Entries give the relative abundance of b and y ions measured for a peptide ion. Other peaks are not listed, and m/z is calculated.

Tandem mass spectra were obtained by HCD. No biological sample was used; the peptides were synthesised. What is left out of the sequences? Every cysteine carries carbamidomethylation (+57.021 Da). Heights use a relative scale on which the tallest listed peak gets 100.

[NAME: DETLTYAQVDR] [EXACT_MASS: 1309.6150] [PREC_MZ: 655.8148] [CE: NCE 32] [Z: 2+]
#mz,I [%],ion
175.1190,22,y1
245.0768,49,b2
290.1459,6,y2
346.1245,34,b3
376.1903,1,y6^2
389.2143,8,y3
426.7141,1,y7^2
459.2086,2,b4
517.2729,16,y4
560.2562,3,b5
588.3100,43,y5
751.3734,59,y6
794.3567,1,b7
852.4210,100,y7
965.5051,24,y8
1066.5527,15,y9

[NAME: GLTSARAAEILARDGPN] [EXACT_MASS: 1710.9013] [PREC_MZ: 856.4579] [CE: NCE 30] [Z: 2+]
#mz,I [%],ion
171.1128,4,b2
230.1135,17,y2
287.1350,3,y3
402.1619,3,y4
558.2631,3,y5
586.3307,5,b6
629.3002,7,y6
655.8806,12,b13^2
713.3940,100,b14^2
741.9048,7,b15^2
742.3842,9,y7
790.4312,14,b16^2
970.5316,7,b10
1055.5480,4,y10
1083.6157,8,b11
1126.5851,11,y11
1154.6528,4,b12

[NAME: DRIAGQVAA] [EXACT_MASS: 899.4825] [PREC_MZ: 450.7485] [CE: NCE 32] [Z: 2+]
#mz,I [%],ion
161.0921,27,y2
260.1605,2,y3
272.1353,1,b2
321.1719,8,b6^2
370.7061,1,b7^2
385.2194,1,b3
456.2565,6,b4
513.2780,8,b5
641.3365,100,b6
740.4050,44,b7
811.4421,4,b8

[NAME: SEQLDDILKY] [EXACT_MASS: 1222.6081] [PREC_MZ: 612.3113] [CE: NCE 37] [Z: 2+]
#mz,I [%],ion
182.0812,17,y1
217.0819,67,b2
310.1761,100,y2
345.1405,42,b3
423.2602,27,y3
458.2245,10,b4
536.3442,9,y4
573.2515,3,b5
651.3712,11,y5
688.2784,7,b6
766.3981,19,y6
801.3625,2,b7
879.4822,17,y7
1007.5408,8,y8

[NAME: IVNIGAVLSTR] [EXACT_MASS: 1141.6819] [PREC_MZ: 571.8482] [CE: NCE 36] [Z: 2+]
#mz,I [%],ion
175.1190,6,y1
213.1598,31,b2
276.1666,2,y2
327.2027,36,b3
363.1987,6,y3
408.7505,1,y8^2
440.2867,1,b4
476.2827,10,y4
497.3082,1,b5
568.3453,1,b6
575.3511,12,y5
646.3882,13,y6
703.4097,100,y7
816.4938,22,y8
930.5367,62,y9
1029.6051,6,y10

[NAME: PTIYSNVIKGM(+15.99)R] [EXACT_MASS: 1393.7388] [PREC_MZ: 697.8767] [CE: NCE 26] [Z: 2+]
#mz,I [%],ion
175.1190,33,y1
199.1077,58,b2
312.1918,33,b3
379.1758,31,y3
475.2551,24,b4
507.2708,32,y4
542.2844,33,y9^2
562.2871,8,b5
598.8264,91,y10^2
620.3549,38,y5
649.3503,52,y11^2
676.3301,18,b6
719.4233,11,y6
775.3985,28,b7
833.4662,28,y7
920.4982,88,y8
1016.5775,22,b9
1083.5615,100,y9
1196.6456,31,y10
1220.6344,10,b11
1297.6932,10,y11

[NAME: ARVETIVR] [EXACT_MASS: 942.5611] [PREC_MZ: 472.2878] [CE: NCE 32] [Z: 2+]
#mz,I [%],ion
175.1190,100,y1
228.1455,17,b2
274.1874,6,y2
279.1557,2,b5^2
327.2139,2,b3
335.6978,1,b6^2
358.7187,1,y6^2
385.2320,1,b7^2
387.2714,7,y3
436.7693,8,y7^2
456.2565,19,b4
488.3191,45,y4
557.3042,31,b5
617.3617,44,y5
670.3882,75,b6
716.4301,82,y6
769.4567,54,b7

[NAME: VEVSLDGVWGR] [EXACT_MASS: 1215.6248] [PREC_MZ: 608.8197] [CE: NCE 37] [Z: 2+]
#mz,I [%],ion
175.1190,11,y1
229.1183,100,b2
232.1404,10,y2
328.1867,4,b3
415.2187,3,b4
418.2197,17,y3
517.2881,4,y4
574.3096,96,y5
689.3365,42,y6
802.4206,24,y7
889.4526,74,y8
988.5211,51,y9
1117.5636,9,y10

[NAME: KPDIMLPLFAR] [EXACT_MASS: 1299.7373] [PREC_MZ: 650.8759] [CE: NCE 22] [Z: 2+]
#mz,I [%],ion
175.1190,8,y1
226.1550,54,b2
341.1819,38,b3
454.2660,28,b4
585.3065,25,b5
586.8284,100,y10^2
603.3613,41,y5
698.3906,39,b6
716.4454,22,y6
847.4858,50,y7
960.5699,48,y8
1075.5969,86,y9
1172.6497,33,y10

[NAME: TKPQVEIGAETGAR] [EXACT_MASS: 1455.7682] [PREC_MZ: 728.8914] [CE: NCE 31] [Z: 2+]
#mz,I [%],ion
175.1190,3,y1
230.1499,12,b2
303.1775,1,y3
327.2027,1,b3
404.2252,6,y4
533.2678,3,y5
554.3297,2,b5
565.7936,2,y11^2
604.3049,4,y6
606.3170,7,b12^2
614.3200,100,y12^2
661.3264,29,y7
678.3675,6,y13^2
683.3723,1,b6
774.4105,18,y8
796.4564,1,b7
903.4531,28,y9
924.5149,1,b9
1002.5214,33,y10
1053.5575,1,b10
1130.5801,6,y11
1227.6328,40,y12

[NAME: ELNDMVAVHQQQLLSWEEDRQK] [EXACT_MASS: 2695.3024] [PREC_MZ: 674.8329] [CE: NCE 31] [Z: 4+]
#mz,I [%],ion
147.1128,35,y1
216.1399,30,y3^2
243.1339,43,b2
275.1714,6,y2
338.1747,12,y5^2
357.1768,6,b3
402.6960,5,y6^2
431.2725,34,y3
435.2262,8,y10^3
472.2038,6,b4
495.7356,31,y7^2
539.2516,53,y8^2
546.2994,25,y4
595.7936,28,y9^2
608.9711,70,y14^3
641.9939,29,y15^3
652.3357,15,y10^2
665.6729,100,y16^3
698.6957,76,y17^3
716.3650,10,y11^2
742.3759,28,y18^3
780.3943,14,y12^2
780.7182,27,y19^3
804.3846,72,y6
818.7325,14,y20^3
844.4235,30,y13^2
912.9530,65,y14^2
962.4872,27,y15^2
990.4639,55,y7
998.0058,47,y16^2
1047.5399,17,y17^2
1077.4960,99,y8
1190.5801,27,y9
1265.5942,5,b11
1303.6641,11,y10

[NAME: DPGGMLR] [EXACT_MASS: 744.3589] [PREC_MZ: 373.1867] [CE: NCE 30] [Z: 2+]
#mz,I [%],ion
175.1190,24,y1
213.0870,9,b2
270.1085,2,b3
288.2030,19,y2
315.6732,33,y6^2
327.1299,1,b4
419.2435,5,y3
476.2650,22,y4
533.2864,100,y5
571.2545,1,b6
630.3392,3,y6